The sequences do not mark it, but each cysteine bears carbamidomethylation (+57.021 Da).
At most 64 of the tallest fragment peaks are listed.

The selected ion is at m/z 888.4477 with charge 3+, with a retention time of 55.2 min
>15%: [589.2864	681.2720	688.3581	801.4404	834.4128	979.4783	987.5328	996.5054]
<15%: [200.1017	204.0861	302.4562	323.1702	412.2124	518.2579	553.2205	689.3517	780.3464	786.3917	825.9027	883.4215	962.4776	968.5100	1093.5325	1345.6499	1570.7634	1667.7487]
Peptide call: SKVNPQDNIPPQDDQVSIVAVEDR (probable)
PTMs: none
Mass error: +0.5 ppm
Share of listed intensity explained: 82%
Bonds covered: 9 of 23
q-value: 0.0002
Protein match: Uncharacterized protein (A0A7M7GCM7)
Location: 138-161
Organism: Nasonia vitripennis
Neutral mass: 2662.321 Da
Residues the ladder does not order: S1-N8, P11-Q12, D13-Q15, V16-S17, V21-R24
Fragment matches:
323.1702,internal PPQ
412.2124,b4-NH3+
518.2579,y4+
553.2205,internal PPQDD
589.2864,y5+
688.3581,y6+
801.4404,y7+
825.9027,y15-NH3++
834.4128,y15++
883.4215,b8+
968.5100,a9+
979.4783,b9-NH3+
987.5328,y9+
996.5054,b9+
1345.6499,y12+
1570.7634,y14+

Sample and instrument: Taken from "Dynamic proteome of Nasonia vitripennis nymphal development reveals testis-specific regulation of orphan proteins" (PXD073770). organism=Nasonia vitripennis. The protease here was trypsin. Measurements were performed with Q Exactive HF as the instrument.